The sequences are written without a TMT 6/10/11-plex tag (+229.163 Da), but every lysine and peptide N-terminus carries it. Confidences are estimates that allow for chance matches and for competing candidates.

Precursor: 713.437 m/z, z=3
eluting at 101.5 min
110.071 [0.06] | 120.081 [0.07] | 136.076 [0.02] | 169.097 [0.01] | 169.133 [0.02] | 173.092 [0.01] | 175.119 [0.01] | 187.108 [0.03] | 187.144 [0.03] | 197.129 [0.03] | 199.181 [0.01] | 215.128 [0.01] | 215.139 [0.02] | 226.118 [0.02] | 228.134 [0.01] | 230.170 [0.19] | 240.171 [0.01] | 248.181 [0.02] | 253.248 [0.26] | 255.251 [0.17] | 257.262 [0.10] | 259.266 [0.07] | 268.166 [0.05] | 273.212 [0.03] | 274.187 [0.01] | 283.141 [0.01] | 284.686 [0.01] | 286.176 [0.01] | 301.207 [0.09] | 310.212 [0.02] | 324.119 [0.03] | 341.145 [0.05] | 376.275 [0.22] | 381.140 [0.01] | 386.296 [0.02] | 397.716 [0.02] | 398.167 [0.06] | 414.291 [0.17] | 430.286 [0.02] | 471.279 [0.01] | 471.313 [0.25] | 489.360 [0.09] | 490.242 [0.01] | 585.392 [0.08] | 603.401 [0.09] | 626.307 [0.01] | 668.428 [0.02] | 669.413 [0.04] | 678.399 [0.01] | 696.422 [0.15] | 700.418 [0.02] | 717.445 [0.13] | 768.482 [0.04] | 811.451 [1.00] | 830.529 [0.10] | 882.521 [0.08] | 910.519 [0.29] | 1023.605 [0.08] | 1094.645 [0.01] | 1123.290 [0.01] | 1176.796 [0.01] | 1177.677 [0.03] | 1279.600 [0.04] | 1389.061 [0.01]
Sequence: AIGPQDVLATLLNNLK
Posterior probability: 99%
Not ruled out: n/a
Theoretical neutral mass: 2137.2876 Da
Share of listed intensity explained: 74%
Bonds covered: 13 of 15
Observed mass: 2137.289 Da
Order taken from the database: P4-Q5, T10-L11
Fragment annotation: AT internal = 173.092 | TL-CO internal = 187.144 | TL-H2O internal = 197.129 | TL internal = 215.139 | PQ internal = 226.118 | LN internal = 228.134 | whole tag = 230.170 | IGP internal = 268.166 | a_1 = 273.212 | GPQ internal = 283.141 | LAT internal = 286.176 | b_1 = 301.207 | PQD internal = 341.145 | y_1 = 376.275 | a_2 = 386.296 | GPQD internal = 398.167 | b_2 = 414.291 | b_3 = 471.313 | y_2 = 489.360 | y_3-H2O = 585.392 | y_3 = 603.401 | a_5 = 668.428 | b_5 = 696.422 | y_4-NH3 = 700.418 | y_4 = 717.445 | b_6 = 811.451 | y_5 = 830.529 | a_7 = 882.521 | b_7 = 910.519 | b_8 = 1023.605 | b_9 = 1094.645 | b_10-H2O = 1177.677

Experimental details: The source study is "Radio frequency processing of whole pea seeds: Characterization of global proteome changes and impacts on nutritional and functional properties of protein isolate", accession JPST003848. Source species: Lathyrus oleraceus subsp. oleraceus. Sample details: material: seed protein isolate. Enzyme used for proteolysis: trypsin. Measured on Q Exactive.